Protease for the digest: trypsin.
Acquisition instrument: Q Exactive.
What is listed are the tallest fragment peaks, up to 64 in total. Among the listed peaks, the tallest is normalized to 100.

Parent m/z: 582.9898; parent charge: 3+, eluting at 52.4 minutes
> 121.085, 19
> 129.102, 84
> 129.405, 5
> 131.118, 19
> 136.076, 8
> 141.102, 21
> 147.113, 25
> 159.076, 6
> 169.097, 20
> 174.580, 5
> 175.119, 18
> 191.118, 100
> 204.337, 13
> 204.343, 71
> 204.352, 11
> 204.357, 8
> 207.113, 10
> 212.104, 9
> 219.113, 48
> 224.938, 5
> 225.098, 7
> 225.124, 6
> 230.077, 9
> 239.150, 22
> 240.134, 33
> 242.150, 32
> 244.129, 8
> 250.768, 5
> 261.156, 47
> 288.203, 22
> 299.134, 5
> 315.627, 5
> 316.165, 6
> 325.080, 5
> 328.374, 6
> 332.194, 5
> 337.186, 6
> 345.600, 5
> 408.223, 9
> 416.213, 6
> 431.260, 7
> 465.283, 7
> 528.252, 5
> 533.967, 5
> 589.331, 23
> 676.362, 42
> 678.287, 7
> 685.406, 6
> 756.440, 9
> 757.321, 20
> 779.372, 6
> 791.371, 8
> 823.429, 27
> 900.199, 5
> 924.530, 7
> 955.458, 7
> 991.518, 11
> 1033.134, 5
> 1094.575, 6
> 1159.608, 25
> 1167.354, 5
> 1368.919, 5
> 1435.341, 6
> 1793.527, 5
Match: AFIQKPAPAFSGTAVNK (prob. 0.99)
Calculated monoisotopic mass: 1745.9465 Da; Bond coverage: 11 of 16; Order not fixed by the main ion series: A1-F2, Q4-K5, P8-A9, G12-T13, A14-V15
Matched peaks:
> 121.085, 19 none
> 129.102, 84 y1-H2O
> 129.405, 5 none
> 131.118, 19 none
> 136.076, 8 none
> 141.102, 21 none
> 147.113, 25 y1
> 159.076, 6 none
> 169.097, 20 none
> 174.580, 5 none
> 175.119, 18 none
> 191.118, 100 a2
> 204.337, 13 none
> 204.343, 71 none
> 204.352, 11 none
> 204.357, 8 none
> 207.113, 10 none
> 212.104, 9 none
> 219.113, 48 b2
> 224.938, 5 none
> 225.098, 7 none
> 225.124, 6 none
> 230.077, 9 none
> 239.150, 22 none
> 240.134, 33 internal APA
> 242.150, 32 none
> 244.129, 8 y2-NH3
> 250.768, 5 none
> 261.156, 47 y2
> 288.203, 22 none
> 299.134, 5 none
> 315.627, 5 none
> 316.165, 6 internal PAF
> 325.080, 5 none
> 328.374, 6 none
> 332.194, 5 b3
> 337.186, 6 internal PAPA
> 345.600, 5 none
> 408.223, 9 none
> 416.213, 6 none
> 431.260, 7 y4
> 465.283, 7 none
> 528.252, 5 none
> 533.967, 5 none
> 589.331, 23 y6
> 676.362, 42 y7
> 678.287, 7 none
> 685.406, 6 b6
> 756.440, 9 b7
> 757.321, 20 none
> 779.372, 6 none
> 791.371, 8 none
> 823.429, 27 y8
> 900.199, 5 none
> 924.530, 7 b9
> 955.458, 7 none
> 991.518, 11 y10
> 1033.134, 5 none
> 1094.575, 6 none
> 1159.608, 25 y12
> 1167.354, 5 none
> 1368.919, 5 none
> 1435.341, 6 none
> 1793.527, 5 none